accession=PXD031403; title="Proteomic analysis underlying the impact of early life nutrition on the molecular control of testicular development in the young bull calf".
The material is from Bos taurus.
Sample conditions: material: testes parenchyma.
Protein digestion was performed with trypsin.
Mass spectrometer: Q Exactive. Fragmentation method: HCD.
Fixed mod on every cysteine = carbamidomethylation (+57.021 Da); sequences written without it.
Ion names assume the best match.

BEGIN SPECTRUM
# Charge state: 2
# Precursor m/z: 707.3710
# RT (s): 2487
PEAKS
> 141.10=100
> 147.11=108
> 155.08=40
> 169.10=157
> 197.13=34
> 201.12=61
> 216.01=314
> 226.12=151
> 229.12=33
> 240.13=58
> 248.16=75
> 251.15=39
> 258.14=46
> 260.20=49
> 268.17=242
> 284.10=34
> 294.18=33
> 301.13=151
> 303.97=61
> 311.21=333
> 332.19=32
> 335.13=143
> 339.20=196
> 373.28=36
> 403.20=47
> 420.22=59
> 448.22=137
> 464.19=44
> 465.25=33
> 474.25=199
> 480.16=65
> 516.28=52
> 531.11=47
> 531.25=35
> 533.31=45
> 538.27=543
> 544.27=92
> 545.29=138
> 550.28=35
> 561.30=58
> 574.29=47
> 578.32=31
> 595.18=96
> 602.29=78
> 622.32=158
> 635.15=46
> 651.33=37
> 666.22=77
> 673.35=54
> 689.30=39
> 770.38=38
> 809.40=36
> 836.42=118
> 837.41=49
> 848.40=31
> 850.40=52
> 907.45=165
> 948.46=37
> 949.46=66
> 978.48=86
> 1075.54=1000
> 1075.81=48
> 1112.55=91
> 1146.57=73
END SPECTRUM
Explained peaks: 1075.54 is y10, 538.27 is y10++, 311.21 is a4, 268.17 is b3, 474.25 is y4, 339.20 is b4, 907.45 is y8, 622.32 is y12++, 169.10 is int. PA, 226.12 is int. GPA, 545.29 is y5, 836.42 is y7, 147.11 is y1, 141.10 is int. PA-CO, 978.48 is y9, 602.29 is int. PAAYQA, 248.16 is y2, 1146.57 is y11, 240.13 is int. APA, 673.35 is y6, 403.20 is int. PAAY, 155.08 is int. GP, 578.32 is b7
Hits:
#1 LGPAPAAYQAPETK (almost certain, 99%)
Modified residues: none
Molecular formula: C64H100N16O20
Precursor error: -1.8 ppm
Matched intensity: 62%
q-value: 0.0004
Protein match: Telomeric repeat-binding factor 2-interacting protein 1 (TERF2IP, Q0VCT3)
Residues: 101-114